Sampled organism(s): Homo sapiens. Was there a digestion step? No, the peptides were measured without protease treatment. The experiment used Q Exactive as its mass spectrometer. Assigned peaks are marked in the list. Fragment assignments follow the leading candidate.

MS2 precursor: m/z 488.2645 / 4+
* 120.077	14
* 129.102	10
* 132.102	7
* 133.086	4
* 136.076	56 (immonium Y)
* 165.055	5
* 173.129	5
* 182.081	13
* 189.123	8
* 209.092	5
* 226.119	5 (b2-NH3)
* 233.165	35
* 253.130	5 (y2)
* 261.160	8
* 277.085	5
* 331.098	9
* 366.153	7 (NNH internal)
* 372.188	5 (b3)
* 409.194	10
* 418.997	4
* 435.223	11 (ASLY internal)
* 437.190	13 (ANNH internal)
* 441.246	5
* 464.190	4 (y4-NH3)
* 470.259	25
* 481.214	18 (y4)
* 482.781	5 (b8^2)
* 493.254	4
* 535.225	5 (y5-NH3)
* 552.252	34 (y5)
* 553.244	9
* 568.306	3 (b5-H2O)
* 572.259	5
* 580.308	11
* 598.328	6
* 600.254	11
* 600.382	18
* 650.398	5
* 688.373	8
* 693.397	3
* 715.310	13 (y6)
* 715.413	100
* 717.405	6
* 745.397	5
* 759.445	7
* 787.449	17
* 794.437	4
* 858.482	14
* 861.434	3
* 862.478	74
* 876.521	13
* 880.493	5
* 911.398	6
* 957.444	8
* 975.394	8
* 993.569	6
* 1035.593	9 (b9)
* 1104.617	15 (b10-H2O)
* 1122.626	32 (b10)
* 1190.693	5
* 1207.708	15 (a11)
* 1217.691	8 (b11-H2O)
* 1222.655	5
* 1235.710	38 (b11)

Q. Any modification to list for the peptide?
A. No modifications to list.

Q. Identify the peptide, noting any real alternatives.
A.
#1 NKETLKHLASLYANNHP - confident, 99%

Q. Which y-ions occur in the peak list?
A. y2, y4, y5 and y6.